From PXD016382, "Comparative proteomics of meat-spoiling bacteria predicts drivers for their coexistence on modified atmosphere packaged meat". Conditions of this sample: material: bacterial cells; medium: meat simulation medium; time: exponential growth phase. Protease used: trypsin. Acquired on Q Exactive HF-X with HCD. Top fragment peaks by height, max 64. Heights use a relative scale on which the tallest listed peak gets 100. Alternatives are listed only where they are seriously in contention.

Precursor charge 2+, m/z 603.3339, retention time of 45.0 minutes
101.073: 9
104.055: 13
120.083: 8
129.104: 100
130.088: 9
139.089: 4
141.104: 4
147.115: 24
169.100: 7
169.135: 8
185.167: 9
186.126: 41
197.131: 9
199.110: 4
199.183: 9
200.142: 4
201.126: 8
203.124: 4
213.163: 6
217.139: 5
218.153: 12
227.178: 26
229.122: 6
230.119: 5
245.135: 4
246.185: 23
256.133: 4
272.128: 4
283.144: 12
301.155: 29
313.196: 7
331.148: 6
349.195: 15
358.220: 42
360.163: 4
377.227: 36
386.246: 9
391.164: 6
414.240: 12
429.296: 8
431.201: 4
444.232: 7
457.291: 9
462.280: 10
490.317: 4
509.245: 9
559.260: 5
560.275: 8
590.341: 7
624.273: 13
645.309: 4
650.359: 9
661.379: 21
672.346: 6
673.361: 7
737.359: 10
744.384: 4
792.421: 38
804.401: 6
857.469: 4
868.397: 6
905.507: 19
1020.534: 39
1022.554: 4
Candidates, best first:
#1 GKDIMAQIMAK | very strong
Mods: none | Chemical formula: C51H92N14O15S2 | Calculated mass: 1204.6308 Da | Share of listed intensity explained: 60% | Backbone bonds with an ion: 9 of 10 | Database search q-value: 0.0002 | Protein: Toxic anion resistance protein (RAK27_13155, A0AAW9JS43) | Taxon: Carnobacterium maltaromaticum | Precursor neutral mass: 1204.653 Da
Interpreted peaks: y1 (147.115), y2 (218.153), y3 (349.195), y4 (462.280), y5 (590.341), y6 (661.379), y7 (792.421), y8 (905.507), y9 (1020.534), b2 (186.126), b3 (301.155), b4 (414.240), b7 (744.384), b8 (857.469), y1-H2O (129.104), y1-NH3 (130.088), y2-H2O (200.142), y2-NH3 (201.126), b2-NH3 (169.100), b3-H2O (283.144), a4 (386.246), int. IM-CO (217.139), int. DI (229.122), int. IM (245.135), int. MAQ (331.148), int. DIM (360.163), int. DIMA (431.201), int. IMAQ (444.232), immonium Q (101.073), immonium M (104.055)
Further peaks fit a co-eluting peptide: KC(cam)NELGKPVITATQMLDSM(ox)QK (4+), giving y4 (509.245), y5 (624.273), b5 (645.309), y6 (737.359), y7 (868.397)